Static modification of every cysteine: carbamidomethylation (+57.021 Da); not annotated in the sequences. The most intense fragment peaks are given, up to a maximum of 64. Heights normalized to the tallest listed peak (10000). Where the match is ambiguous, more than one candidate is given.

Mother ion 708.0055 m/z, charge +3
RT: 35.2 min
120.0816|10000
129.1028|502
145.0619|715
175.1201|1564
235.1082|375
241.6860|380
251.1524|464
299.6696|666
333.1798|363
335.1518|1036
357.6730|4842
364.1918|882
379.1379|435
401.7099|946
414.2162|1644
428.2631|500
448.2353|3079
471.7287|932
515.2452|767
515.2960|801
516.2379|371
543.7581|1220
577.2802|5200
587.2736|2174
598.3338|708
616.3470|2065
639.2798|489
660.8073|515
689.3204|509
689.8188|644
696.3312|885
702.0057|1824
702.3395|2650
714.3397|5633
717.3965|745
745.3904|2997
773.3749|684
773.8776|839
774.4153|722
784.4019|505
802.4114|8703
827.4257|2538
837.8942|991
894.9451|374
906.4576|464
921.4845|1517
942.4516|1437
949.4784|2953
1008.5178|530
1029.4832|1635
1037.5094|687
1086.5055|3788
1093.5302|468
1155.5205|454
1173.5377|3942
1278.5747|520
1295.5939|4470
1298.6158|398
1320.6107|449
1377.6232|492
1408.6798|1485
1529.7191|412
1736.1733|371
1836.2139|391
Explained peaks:
y1 175.12
y2 335.15
y3 448.24
y4 577.28
y5 714.34
y5++ 357.67
y6 827.43
y6++ 414.22
y7 942.45
y7++ 471.73
y8 1029.48
y8++ 515.25
y9 1086.51
y9++ 543.76
y10 1173.54
y10++ 587.27
y11 1320.61
y11++ 660.81
y12 1377.62
y12++ 689.32
b4 428.26
b5 515.30
b6 616.35
b7 745.39
b8 802.41
b8++ 401.71
b9 949.48
b11 1093.53
b13 1295.59
b14 1408.68
b15++ 773.37
b16++ 837.89
y5-H2O 696.33
y10-H2O 1155.52
b6-H2O 598.33
b6-H2O++ 299.67
b7-H2O++ 364.19
b8-H2O 784.40
b13-NH3 1278.57
a7 717.40
a8 774.42
a9 921.48
p-H2O+++ 702.01
p-NH3+++ 702.34
internal-SG 145.06
internal-FS 235.11
internal-LH 251.15
imm. F 120.08
y12++ M+1 689.82
b15++ M+1 773.88
First choice: RLASSTEGFSGSDLHELCR
Probability: 0.99
Modifications: only the fixed ones | Chemical formula: C87H140N28O32S | Calculated monoisotopic mass: 2120.9909 Da | Mass error: +1.8 ppm | Share of listed intensity explained: 94% | Source protein: ATPase family AAA domain-containing protein 1-like isoform X1 (LOC113497783, A0A7E5VYV5) | Position in protein: 293-311 | Protein's organism: Trichoplusia ni | Precursor neutral mass: 2120.995 Da | Order not fixed by the main ion series: R1-S4

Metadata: The sample material stems from Trichoplusia ni. Recorded for this sample: strain: High Five cells; material: purified recombinant human UBR4/KCMF1/CALM1 complex with copurified insect proteins; extract: HisTrap affinity and size-exclusion purification. Digest: trypsin. Note that the data were acquired on Orbitrap Exploris 480 with HCD fragmentation.